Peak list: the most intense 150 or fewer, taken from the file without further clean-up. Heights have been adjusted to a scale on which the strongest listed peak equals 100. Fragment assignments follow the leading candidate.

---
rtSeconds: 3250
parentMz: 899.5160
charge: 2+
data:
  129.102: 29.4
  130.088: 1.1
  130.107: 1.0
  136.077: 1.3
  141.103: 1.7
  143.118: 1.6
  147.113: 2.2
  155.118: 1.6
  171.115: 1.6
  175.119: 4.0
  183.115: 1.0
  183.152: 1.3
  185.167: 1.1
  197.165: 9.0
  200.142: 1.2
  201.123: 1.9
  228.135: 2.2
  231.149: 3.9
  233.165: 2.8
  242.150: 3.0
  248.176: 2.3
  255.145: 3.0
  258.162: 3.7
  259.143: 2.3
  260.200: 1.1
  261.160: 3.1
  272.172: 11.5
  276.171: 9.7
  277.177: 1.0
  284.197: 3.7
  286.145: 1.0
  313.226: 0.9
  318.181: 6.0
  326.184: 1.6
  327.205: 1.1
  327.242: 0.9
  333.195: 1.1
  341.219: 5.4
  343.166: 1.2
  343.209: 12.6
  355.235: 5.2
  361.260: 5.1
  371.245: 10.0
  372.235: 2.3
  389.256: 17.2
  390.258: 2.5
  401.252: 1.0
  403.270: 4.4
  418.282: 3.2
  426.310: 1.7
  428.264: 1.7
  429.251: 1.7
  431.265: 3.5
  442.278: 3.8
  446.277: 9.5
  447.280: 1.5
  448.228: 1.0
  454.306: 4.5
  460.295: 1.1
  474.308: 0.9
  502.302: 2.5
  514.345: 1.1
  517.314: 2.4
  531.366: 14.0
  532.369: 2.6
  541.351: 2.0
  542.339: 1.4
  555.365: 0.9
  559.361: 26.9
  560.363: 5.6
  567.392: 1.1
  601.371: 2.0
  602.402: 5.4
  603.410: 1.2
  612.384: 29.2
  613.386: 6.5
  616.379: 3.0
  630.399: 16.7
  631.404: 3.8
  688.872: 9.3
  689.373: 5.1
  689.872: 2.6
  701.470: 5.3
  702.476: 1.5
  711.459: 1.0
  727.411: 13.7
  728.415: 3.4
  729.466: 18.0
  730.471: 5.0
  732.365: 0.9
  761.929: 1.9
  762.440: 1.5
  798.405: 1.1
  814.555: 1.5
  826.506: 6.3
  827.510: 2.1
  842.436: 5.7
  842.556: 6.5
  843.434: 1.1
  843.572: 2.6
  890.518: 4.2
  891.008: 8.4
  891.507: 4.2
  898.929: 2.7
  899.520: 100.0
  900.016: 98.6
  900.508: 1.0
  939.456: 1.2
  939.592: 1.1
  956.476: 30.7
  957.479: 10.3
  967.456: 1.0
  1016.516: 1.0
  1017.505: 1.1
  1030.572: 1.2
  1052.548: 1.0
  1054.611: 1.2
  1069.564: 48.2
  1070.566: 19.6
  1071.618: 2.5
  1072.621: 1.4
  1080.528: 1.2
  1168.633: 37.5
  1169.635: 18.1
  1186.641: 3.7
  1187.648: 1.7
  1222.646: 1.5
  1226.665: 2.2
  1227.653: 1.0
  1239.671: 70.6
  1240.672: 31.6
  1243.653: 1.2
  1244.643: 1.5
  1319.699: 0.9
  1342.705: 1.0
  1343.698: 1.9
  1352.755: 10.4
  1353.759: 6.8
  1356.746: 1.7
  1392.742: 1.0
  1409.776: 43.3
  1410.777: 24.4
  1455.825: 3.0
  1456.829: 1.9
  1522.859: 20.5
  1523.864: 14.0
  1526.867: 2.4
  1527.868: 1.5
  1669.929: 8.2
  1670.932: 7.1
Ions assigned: internal-IG-CO 143.118, internal-IG 171.115, y1 175.119, internal-IN-CO 200.142, internal-IN 228.135, internal-FI-CO 233.165, internal-GIA 242.150, a2 248.176, y2-NH3 255.145, b2-H2O 258.162, b2-NH3 259.143, internal-FI 261.160, y2 272.172, b2 276.171, b2 iso1 277.177, internal-IGI 284.197, internal-DGL 286.145, internal-FIG 318.181, y3-NH3 326.184, internal-VIN 327.205, internal-GIAV 341.219, internal-IND 343.166, y3 343.209, internal-IGIA 355.235, a3 361.260, b3-H2O 371.245, b3 389.256, b3 iso1 390.258, a4 418.282, b4-H2O 428.264, b4-NH3 429.251, internal-FIGI 431.265, y4 442.278, b4 446.277, b4 iso1 447.280, a5 531.366, a5 iso1 532.369, b5-H2O 541.351, b5-NH3 542.339, y5 555.365, b5 559.361, b5 iso1 560.363, a6 602.402, a6 iso1 603.410, y6 612.384, y6 iso1 613.386, b6 630.399, b6 iso1 631.404, a7 701.470, a7 iso1 702.476, b7-H2O 711.459, y7 727.411, y7 iso1 728.415, b7 729.466, b7 iso1 730.471, y15++ 761.929, y15++ iso1 762.440, a8 814.555, y8 842.436, b8 842.556, y8 iso1 843.434, b8 iso1 843.572, prec-H2O++ 890.518, prec-NH3++ 891.008, prec-NH3++ iso1 891.507, prec++ 899.520, prec++ iso1 900.016, prec++ iso2 900.508, y9-NH3 939.456, y9 956.476, y9 iso1 957.479, y10 1069.564, y10 iso1 1070.566, b10 1071.618, b10 iso1 1072.621, y11 1168.633, y11 iso1 1169.635, b11 1186.641, b11 iso1 1187.648, y12-NH3 1222.646, y12 1239.671, y12 iso1 1240.672, y13 1352.755, y13 iso1 1353.759, b13 1356.746, y14-NH3 1392.742, y14 1409.776, y14 iso1 1410.777, b14 1455.825, b14 iso1 1456.829, y15 1522.859, y15 iso1 1523.864, b15 1526.867, b15 iso1 1527.868, y16 1669.929, y16 iso1 1670.932
Likeliest peptide: KFIGIAVINDDGLVAPR - 99%
Modified residues: none
Share of listed intensity explained: 88%
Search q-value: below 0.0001
Protein: tRNA pseudouridine synthase B (truB, Q7MAY1)
Stretches of unproven order: none

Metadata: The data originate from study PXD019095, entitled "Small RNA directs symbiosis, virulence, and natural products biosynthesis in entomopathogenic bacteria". Sample origin: Photorhabdus laumondii. Digestion of the proteins employed trypsin. What were the spectra measured on? Q Exactive.